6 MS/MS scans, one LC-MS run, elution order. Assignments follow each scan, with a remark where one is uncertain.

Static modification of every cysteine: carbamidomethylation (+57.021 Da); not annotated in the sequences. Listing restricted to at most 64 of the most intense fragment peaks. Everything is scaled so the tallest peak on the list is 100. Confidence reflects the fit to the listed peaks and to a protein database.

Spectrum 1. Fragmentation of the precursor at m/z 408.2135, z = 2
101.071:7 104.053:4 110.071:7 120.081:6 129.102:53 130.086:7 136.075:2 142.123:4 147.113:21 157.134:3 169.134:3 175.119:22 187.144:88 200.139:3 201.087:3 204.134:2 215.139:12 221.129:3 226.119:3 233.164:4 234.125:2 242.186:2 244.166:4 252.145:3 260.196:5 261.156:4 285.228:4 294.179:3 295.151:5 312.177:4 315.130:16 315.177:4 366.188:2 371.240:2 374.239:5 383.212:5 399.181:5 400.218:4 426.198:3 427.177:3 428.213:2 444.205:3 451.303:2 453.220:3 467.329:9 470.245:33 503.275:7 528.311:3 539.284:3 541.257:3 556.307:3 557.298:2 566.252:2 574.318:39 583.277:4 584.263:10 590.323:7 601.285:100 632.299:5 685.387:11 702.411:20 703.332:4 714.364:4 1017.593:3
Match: TIMSAHR [98%]
Molecular formula: C33H58N12O10S
Precursor error: +0.6 ppm
Annotated peaks: {"immonium M": 104.053, "immonium H": 110.071, "y(1)": 175.119, "a(2)": 187.144, "b(2)": 215.139, "y(2)-NH3": 295.151, "y(2)": 312.177, "y(3)-NH3": 366.188, "y(3)": 383.212, "internal-MSAH": 427.177, "y(4)-NH3": 453.220, "y(4)": 470.245, "y(5)-H2O": 583.277, "y(5)-NH3": 584.263, "y(5)": 601.285, "y(6)": 714.364}

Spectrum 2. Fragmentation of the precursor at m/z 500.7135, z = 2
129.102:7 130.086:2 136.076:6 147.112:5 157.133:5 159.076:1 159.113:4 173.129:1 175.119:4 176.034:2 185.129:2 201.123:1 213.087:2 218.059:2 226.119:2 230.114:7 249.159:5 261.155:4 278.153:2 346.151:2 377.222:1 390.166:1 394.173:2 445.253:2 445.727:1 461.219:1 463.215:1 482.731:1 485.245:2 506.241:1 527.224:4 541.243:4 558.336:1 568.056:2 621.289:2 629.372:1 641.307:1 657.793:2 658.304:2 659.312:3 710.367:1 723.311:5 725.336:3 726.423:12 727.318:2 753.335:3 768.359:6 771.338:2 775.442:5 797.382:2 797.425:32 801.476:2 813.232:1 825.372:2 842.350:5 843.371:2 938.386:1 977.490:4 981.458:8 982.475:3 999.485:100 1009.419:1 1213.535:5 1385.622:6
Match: SADWFCSK [85%] or something unlisted [15%]
Molecular formula: C44H61N11O14S
Precursor error: +0.4 ppm
Annotated peaks: {"y(1)-H2O": 129.102, "y(1)-NH3": 130.086, "y(1)": 147.112, "b(2)": 159.076, "y(3)": 394.173, "y(4)": 541.243, "y(5)": 727.318, "y(6)": 842.350}
Likely co-fragmented peptide: LATSDDKFEDVMK [z=3] - b(2) 185.129, y(2) 278.153, y(3) 377.222, y(5) 621.289, y(6) 768.359, y(10) 1213.535, y(12) 1385.622

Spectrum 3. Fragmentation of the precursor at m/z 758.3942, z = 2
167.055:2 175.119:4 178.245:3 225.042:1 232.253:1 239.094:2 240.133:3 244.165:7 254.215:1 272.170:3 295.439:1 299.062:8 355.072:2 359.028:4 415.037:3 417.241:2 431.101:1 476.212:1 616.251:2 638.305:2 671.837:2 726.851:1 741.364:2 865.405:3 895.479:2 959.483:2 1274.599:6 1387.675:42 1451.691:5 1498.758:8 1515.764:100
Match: unknown

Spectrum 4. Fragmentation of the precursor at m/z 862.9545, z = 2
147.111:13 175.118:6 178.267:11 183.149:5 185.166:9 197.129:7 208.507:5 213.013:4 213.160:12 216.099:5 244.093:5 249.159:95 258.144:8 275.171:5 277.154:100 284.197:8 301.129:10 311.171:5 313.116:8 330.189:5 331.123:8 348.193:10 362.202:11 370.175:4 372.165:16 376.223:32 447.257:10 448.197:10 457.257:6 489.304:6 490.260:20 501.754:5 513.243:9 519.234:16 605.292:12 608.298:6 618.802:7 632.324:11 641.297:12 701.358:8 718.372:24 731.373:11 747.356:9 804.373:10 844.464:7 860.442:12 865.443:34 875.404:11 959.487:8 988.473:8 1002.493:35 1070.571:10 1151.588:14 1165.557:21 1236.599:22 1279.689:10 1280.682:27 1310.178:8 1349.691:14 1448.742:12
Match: none found

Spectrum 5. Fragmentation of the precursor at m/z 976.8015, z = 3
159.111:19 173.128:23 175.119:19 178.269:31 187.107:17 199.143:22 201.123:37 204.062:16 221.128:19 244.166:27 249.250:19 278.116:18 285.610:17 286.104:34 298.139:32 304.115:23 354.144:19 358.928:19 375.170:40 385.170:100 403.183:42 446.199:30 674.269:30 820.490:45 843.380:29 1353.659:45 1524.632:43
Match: unidentified

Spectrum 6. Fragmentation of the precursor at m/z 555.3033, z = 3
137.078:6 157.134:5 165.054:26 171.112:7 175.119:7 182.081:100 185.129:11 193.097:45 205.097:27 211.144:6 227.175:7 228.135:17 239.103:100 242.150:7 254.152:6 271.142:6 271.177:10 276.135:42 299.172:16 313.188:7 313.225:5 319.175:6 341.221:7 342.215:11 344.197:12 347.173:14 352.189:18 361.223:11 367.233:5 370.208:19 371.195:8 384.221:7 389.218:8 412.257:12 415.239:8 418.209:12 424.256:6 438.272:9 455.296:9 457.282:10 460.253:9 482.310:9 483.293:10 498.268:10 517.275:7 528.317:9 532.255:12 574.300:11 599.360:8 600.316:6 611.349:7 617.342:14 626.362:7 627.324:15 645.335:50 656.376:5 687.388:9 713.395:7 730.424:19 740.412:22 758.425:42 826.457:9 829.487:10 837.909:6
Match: unidentified

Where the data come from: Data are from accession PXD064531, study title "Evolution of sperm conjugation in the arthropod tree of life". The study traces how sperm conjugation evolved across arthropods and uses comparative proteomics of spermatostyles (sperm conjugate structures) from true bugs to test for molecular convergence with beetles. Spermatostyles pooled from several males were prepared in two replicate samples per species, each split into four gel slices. The sample: organism: Cuerna striata; material: spermatostyles (pooled from several males); extract: SDS-PAGE gel slice, in-gel tryptic digest; fraction: gel slice 3. Protease used: trypsin. Instrument = Orbitrap Fusion Lumos.